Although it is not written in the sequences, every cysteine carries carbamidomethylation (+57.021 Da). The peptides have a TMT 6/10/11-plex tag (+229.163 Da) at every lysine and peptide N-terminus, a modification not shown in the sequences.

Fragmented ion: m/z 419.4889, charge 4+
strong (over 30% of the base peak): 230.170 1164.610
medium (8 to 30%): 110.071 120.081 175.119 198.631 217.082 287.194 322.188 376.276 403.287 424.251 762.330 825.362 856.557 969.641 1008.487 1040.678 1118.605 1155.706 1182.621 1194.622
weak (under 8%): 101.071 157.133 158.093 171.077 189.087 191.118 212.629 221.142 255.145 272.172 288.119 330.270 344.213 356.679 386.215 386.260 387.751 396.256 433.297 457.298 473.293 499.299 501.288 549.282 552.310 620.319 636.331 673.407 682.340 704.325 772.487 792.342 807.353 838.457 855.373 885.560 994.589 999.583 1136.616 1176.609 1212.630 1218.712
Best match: GHQETVKDFR
Estimated confidence: very strong
Modified residues: only the fixed ones
Chemical formula: C68[13C]8H121N19[15N]2O21
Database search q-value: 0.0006
Observed mass: 1673.926 Da
Residues the ladder does not order: T5-D8
Ions assigned:
101.07: Q immonium
110.07: H immonium
120.08: F immonium
158.09: y_1-NH3
175.12: y_1
212.63: b_2++
230.17: intact tag
287.19: b_1
322.19: y_2
396.26: a_2
424.25: b_2
552.31: b_3
994.59: y_6

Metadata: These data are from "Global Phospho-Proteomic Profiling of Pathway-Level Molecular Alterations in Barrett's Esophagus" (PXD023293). The biological material was derived from Homo sapiens. Sample details: material: esophageal biopsy; multiplexed: Barrett's esophagus, paired adjacent normal and non-Barrett's control biopsies. Proteolysis: trypsin. For these measurements the instrument was Q Exactive HF-X. The peak lists were processed by MaxQuant, which moves fragments of known charge to their 1+ m/z.